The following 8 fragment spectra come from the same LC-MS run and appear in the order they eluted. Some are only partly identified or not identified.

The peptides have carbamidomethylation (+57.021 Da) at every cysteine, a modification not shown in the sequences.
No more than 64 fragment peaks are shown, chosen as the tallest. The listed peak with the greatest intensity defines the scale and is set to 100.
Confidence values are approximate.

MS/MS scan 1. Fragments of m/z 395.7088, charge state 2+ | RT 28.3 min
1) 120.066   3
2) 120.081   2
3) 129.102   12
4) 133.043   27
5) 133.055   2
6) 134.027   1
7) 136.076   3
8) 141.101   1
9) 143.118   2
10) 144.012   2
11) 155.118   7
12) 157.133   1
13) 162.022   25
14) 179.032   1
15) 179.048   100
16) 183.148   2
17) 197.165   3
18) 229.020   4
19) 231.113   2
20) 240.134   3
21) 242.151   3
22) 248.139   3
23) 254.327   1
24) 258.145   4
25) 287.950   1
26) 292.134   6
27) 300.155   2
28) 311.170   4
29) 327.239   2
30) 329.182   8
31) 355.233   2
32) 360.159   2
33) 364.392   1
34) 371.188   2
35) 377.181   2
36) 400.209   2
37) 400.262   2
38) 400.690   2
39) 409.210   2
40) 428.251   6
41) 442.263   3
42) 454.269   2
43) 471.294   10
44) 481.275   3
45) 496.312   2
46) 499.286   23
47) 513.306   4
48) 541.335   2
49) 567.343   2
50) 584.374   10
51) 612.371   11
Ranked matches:
1) KEAVAIC (confidence 0.90)
Modified residues: only the fixed ones
Elemental formula: C33H59N9O11S
Mass error: -3.1 ppm
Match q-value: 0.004
Protein: Protein kinase C beta type (PRKCB, P05771)
Organism: Homo sapiens
Residues the ladder does not order: K1-E2
Ions assigned: 133.043 (Imm-C(cam)); 179.048 (y(1)); 240.134 (b(2)-H2O); 242.151 (int AVA); 258.145 (b(2)); 292.134 (y(2)); 300.155 (int EAV); 311.170 (b(3)-H2O); 329.182 (b(3)); 355.233 (int AVAI); 428.251 (b(4)); 471.294 (a(5)); 481.275 (b(5)-H2O); 499.286 (b(5)); 584.374 (a(6)); 612.371 (b(6))

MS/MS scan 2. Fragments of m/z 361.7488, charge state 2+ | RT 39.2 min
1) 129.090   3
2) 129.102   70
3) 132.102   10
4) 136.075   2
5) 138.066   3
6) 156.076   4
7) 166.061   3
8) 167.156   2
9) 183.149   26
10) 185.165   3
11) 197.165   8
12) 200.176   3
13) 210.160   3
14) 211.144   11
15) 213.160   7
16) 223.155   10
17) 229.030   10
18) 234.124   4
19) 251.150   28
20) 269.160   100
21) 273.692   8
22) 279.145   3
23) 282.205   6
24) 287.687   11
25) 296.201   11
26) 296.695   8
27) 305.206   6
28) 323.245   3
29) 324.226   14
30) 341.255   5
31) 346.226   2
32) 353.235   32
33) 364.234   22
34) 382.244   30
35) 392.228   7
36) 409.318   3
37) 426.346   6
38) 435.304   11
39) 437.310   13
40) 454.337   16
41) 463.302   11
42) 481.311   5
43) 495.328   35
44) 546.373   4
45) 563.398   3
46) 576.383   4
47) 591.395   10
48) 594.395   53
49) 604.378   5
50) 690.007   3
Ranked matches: unassigned

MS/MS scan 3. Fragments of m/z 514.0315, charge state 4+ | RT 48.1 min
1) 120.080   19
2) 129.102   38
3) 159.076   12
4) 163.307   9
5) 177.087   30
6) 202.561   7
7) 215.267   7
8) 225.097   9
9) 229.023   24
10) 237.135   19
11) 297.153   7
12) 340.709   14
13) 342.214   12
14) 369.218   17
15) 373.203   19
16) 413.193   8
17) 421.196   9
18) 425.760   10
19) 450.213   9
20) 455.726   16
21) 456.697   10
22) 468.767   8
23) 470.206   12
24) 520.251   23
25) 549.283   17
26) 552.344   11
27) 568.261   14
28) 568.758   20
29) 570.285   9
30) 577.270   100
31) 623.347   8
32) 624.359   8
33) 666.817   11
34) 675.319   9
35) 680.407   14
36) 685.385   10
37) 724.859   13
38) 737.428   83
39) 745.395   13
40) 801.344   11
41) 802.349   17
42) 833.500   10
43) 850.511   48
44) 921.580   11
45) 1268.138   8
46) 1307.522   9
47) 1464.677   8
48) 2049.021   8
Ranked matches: unidentified
Several fragments fit a peptide of similar m/z: KVNPIQGLAS [z=2] - 177.087 (y(2)); 342.214 (b(3)); 680.407 (b(6)); 685.385 (y(7)); 737.428 (b(7)); 850.511 (b(8))

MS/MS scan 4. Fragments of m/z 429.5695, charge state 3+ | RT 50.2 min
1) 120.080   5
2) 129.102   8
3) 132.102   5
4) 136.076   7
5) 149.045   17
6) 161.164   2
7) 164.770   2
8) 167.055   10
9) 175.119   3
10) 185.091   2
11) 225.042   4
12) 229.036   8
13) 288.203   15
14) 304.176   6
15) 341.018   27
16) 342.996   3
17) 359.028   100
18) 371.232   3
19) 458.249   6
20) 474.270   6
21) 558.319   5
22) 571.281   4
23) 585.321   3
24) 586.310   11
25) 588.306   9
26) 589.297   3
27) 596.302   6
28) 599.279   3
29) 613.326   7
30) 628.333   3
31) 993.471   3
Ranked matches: no reliable match

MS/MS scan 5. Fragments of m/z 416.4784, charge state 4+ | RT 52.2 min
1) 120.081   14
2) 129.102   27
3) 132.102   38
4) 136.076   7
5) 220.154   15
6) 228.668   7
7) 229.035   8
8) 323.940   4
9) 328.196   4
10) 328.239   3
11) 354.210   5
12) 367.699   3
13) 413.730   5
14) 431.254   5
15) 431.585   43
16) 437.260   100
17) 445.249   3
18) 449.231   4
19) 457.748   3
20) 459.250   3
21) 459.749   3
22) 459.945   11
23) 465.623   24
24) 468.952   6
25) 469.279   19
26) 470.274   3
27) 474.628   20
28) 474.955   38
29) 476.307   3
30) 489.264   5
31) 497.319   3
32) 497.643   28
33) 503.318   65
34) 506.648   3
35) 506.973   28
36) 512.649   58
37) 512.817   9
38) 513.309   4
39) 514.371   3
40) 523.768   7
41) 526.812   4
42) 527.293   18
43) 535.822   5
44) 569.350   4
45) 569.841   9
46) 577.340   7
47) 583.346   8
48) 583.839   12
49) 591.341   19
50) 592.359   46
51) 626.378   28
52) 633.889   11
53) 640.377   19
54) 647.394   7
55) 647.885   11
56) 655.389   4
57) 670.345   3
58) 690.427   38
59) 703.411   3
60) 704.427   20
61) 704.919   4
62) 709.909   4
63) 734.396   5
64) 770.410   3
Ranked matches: none found

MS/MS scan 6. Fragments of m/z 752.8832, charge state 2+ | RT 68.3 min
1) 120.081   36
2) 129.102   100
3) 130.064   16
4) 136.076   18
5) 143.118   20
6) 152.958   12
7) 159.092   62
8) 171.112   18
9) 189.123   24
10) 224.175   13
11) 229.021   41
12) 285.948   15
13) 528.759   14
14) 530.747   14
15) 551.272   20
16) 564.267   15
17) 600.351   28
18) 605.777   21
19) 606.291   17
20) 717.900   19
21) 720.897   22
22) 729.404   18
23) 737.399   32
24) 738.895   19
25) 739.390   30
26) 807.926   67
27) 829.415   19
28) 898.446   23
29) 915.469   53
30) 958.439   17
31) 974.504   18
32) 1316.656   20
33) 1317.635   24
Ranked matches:
1) KVCIVGSGNWGSAVA (confidence 0.90)
Modified residues: only the fixed ones
Elemental formula: C65H105N19O20S
Mass error: +1.0 ppm
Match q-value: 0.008
Protein: Glycerol-3-phosphate dehydrogenase 1-like protein (GPD1L, Q8N335)
Organism: Homo sapiens
Residues the ladder does not order: K1-V5, G6-N9, W10-A13, V14-A15
Ions assigned: 159.092 (Imm-W); 171.112 (y(2)-H2O); 189.123 (y(2)); 600.351 (b(5)); 898.446 (b(9)-NH3); 915.469 (b(9))

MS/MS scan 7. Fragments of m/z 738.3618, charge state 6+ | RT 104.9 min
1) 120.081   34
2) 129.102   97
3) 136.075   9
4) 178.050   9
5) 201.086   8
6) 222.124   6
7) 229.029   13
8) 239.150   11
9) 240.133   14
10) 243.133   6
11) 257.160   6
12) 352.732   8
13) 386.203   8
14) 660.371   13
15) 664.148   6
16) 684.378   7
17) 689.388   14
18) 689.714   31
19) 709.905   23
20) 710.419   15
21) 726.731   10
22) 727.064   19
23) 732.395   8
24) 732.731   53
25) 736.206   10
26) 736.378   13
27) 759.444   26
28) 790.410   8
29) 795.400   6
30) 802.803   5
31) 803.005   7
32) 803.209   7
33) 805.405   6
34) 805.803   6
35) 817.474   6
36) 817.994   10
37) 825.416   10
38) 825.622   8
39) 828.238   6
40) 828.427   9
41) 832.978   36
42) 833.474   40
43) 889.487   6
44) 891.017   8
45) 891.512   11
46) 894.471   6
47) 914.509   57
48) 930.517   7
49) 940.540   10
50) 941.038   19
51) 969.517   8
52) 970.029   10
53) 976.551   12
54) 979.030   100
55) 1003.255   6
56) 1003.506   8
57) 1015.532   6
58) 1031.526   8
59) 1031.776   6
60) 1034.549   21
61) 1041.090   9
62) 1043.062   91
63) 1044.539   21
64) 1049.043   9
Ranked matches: no peptide assigned

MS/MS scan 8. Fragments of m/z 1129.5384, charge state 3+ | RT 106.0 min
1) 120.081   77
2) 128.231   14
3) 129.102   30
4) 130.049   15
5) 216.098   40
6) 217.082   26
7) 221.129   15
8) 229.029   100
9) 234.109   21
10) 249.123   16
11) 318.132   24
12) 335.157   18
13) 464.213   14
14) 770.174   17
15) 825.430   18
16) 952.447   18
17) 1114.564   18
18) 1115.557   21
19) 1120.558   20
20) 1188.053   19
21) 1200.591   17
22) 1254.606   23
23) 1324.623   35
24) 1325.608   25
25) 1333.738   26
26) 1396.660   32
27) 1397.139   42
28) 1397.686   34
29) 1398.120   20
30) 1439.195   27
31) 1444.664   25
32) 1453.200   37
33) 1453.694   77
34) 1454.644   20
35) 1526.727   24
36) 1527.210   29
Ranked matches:
1) KTFPGFFSPMLGEFVSETESRGSESGIFTNT (confidence 0.60)
Ions assigned: 120.081 (Imm-F); 216.098 (y(2)-H2O); 217.082 (y(2)-NH3); 234.109 (y(2)); 318.132 (y(3)-NH3); 335.157 (y(3)); 464.213 (y(4)-H2O); 825.430 (b(7)); 1324.623 (b(24)++); 1396.660 (b(26)++); 1453.200 (b(27)++); 1453.694 (b(27)++ isotope); 1526.727 (b(28)++)

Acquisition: Species sampled: Homo sapiens. Experimental condition: material: frontal cortex; clinical group: Alzheimer's disease. Proteins were proteolysed with Lys-N. Acquisition: HCD on Orbitrap Eclipse.